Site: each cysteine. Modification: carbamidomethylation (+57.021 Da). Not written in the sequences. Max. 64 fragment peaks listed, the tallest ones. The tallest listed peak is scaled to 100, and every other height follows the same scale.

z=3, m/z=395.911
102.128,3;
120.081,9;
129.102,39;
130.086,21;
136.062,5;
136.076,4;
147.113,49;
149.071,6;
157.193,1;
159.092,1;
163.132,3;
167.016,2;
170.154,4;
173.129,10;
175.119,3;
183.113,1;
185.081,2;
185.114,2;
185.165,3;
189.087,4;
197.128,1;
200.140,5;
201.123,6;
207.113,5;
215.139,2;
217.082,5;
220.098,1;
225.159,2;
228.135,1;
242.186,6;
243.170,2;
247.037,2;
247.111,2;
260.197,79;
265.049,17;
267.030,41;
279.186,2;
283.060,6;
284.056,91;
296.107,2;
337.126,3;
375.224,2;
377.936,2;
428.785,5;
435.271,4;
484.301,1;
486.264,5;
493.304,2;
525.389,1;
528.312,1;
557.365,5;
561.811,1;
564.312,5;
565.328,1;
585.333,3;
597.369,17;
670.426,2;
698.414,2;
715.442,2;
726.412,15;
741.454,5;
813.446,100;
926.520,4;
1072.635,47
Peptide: ISELRVIDLK
Confidence in the match: high
Formula: C53H96N14O16
Theoretical neutral mass: 1184.7129 Da
Cleavages seen: 7 of 9
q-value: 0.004
Species: Danio rerio
Precursor neutral mass: 1184.711 Da
Fragment ions: y1 +K at 147.113 | y2 +L at 260.197 | y3 +D at 375.224 | y7++ at 428.785 | y8++ +E at 493.304 | y9 +S at 1072.635 | b2 +IS at 201.123 | b6 at 698.414 | b8 +ID at 926.520 | y1-H2O at 129.102 | y1-NH3 at 130.086 | y2-H2O at 242.186 | y2-NH3 at 243.170 | y8-H2O++ at 484.301 | y9-NH3++ at 528.312 | b2-H2O at 183.113 | a2 at 173.129 | a6 at 670.426 | int SELR at 486.264

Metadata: This one is from Danio rerio. The study tests how loss of Opa1, the gene behind autosomal optic atrophy, affects mitochondrial proteins in vivo, using zebrafish opa1 crispant larvae. Heads of opa1 crispant and buffer-injected control larvae at about 123 hours post fertilisation were compared by label-free proteomics. Sample details: material: larval heads. The peptides come from proteins digested with trypsin. Acquisition was done on Q Exactive. Charge deconvolution was applied to those fragments whose charge was readable.